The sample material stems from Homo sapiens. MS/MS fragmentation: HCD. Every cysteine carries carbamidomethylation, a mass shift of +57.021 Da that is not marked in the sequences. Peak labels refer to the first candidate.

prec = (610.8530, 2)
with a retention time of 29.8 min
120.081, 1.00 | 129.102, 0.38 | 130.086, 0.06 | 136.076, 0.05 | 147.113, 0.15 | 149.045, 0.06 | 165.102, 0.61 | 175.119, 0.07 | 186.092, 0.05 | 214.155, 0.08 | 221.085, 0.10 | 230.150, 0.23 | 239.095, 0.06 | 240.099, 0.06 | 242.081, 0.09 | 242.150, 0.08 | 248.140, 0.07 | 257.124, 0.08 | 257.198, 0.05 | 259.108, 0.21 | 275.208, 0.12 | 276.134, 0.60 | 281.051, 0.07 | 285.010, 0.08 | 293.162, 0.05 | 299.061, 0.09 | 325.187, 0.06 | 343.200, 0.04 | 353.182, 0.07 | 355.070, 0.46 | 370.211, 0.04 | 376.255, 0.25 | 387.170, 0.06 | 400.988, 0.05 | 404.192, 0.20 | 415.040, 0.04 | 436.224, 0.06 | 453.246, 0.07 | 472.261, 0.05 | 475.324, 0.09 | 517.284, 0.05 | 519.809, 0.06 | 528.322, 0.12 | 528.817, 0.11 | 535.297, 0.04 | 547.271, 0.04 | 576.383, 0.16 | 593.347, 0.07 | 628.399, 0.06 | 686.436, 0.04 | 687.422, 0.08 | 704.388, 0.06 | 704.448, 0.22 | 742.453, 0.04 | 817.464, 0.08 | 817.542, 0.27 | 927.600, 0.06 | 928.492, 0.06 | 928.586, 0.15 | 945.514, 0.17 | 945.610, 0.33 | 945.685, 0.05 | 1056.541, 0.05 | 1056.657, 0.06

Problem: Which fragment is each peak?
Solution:
| m/z | ion |
|---|---|
| 147.113 | y1 |
| 275.208 | y2 |
| 376.255 | y3 |
| 475.324 | y4 |
| 276.134 | b2 |
| 404.192 | b3 |
| 129.102 | y1-H2O |
| 130.086 | y1-NH3 |
| 257.198 | y2-H2O |
| 259.108 | b2-NH3 |
| 387.170 | b3-NH3 |
| 928.492 | b8-H2O |
| 248.140 | a2 |
| 325.187 | internal IQT-H2O |
| 343.200 | internal IQT |
| 370.211 | internal QQI |
| 120.081 | imm. F |

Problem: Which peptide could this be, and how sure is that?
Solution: FQQIQTVTKK (99%)

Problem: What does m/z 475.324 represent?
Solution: That's y4 at m/z 475.324, in other words the last 4 residues (VTKK), charge 1+.

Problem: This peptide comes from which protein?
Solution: Excitatory amino acid transporter 2 (SLC1A2, P43004), residues 185 to 194.

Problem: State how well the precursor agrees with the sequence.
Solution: Taking 610.8535 as the calculated m/z, the error equals -0.8 ppm.